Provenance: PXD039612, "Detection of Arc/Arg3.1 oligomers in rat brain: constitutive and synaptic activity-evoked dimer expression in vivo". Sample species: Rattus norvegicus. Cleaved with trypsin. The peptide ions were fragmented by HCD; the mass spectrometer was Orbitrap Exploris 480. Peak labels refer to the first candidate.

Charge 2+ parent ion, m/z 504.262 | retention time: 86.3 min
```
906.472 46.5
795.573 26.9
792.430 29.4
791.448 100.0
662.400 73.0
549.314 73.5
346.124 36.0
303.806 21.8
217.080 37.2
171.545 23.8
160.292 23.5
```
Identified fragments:
y4 549.314
y5 662.400
y6 791.448
y7 906.472
b2 217.080
b3 346.124
Interpretation: TDEINFLR
ID confidence: almost certain, 99%
Alternatives: none close
Share of listed intensity explained: 74%
Bonds covered: 4 of 7
Cleavage: one end was not made by the enzyme
Order taken from the database: N5-R8